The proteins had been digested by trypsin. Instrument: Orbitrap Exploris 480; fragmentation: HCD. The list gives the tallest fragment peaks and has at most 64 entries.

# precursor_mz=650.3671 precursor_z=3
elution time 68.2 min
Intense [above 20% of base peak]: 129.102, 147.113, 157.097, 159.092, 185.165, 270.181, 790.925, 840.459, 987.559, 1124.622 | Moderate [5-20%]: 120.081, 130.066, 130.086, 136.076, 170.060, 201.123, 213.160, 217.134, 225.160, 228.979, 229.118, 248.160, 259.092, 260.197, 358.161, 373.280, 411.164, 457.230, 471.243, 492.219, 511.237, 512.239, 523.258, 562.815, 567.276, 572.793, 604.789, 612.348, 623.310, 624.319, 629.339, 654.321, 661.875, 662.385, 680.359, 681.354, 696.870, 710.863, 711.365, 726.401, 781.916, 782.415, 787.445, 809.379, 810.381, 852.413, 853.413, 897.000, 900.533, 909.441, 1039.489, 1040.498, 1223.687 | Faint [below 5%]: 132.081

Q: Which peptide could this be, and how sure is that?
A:
#1 GVLVEEVVHSIHNYLLK	high

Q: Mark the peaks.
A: y1 +K = 147.113, y2 +L = 260.197, y3 +L = 373.280, y6 +HNY = 787.445, y7 +I = 900.533, y8 +S = 987.559, y9 +H = 1124.622, y9++ = 562.815, y10 +V = 1223.687, y10++ = 612.348, y13++ +EEV = 790.925, y14++ +V = 840.459, y15++ +L = 897.000, b2 +GV = 157.097, b3 +L = 270.181, b7 = 726.401, y1-NH3 = 130.086, y13-H2O++ = 781.916, y13-NH3++ = 782.415, a2 = 129.102, VL-CO internal = 185.165, SI internal = 201.123, VL internal = 213.160, VE internal = 229.118, EE internal = 259.092, VEE internal = 358.161, VEEV internal = 457.230, LVEE internal = 471.243, Imm-Y = 136.076

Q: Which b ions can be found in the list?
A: b2, b3 and b7.

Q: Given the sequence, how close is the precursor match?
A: The m/z should be 650.3667 in theory, so the error is +0.7 ppm.